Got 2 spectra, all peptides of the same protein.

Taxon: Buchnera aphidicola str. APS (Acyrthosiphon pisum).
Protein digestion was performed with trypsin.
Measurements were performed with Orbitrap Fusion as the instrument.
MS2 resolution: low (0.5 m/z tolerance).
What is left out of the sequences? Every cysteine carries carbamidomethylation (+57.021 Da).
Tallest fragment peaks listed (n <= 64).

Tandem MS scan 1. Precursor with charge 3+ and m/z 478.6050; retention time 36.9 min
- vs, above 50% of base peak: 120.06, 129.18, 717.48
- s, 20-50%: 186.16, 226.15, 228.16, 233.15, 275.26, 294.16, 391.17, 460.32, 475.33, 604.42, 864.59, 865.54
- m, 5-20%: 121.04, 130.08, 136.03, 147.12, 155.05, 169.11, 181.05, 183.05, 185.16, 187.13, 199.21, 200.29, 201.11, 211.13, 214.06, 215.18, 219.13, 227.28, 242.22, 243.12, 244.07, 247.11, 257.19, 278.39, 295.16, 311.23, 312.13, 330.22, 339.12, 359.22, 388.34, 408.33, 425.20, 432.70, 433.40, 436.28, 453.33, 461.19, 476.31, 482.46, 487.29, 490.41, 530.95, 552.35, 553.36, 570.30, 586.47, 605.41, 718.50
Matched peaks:
  147.12 y1
  275.26 y2
  388.34 y3
  475.33 y4
  604.42 y5
  717.48 y6
  864.59 y7
  432.70 y7 2+
  482.46 y8 2+
  244.07 b2
  570.30 b5
  129.18 y1-H2O
  257.19 y2-H2O
  226.15 b2-H2O
  552.35 b5-H2O
  359.22 y6 2+ or b6 2+
  120.06 imm(F)
  476.31 y4 13C
  605.41 y5 13C
  718.50 y6 13C
  865.54 y7 13C
Candidate: ENLNVFLESIKK - firm, 99%

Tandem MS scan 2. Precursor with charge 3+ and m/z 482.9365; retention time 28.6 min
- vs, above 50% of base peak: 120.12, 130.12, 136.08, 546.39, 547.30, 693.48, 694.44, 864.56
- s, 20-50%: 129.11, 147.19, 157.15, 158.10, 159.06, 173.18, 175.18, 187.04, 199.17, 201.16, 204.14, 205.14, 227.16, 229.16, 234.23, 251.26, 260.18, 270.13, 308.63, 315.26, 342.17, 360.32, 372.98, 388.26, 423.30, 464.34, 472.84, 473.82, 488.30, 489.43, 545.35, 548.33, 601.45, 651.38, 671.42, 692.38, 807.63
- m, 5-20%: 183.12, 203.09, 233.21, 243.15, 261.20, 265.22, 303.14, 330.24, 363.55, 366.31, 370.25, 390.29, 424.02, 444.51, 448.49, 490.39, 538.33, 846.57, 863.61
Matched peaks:
  147.19 y1
  260.18 y2
  488.30 y4
  601.45 y5
  473.82 y8 2+
  388.26 b3
  308.63 b5 2+
  846.57 b7
  424.02 b7 2+
  129.11 y1-H2O
  233.21 b2-H2O
  370.25 b3-H2O
  360.32 a3
  251.26 b2 or b4 2+
Candidate: LHHIDETIDLLK - firm, 99%

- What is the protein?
  Large ribosomal subunit protein uL1 (rplA, P57149).

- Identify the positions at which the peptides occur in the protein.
  LHHIDETIDLLK (20-31), ENLNVFLESIKK (187-198).

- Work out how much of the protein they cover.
  10% of the sequence (24 out of 231 residues).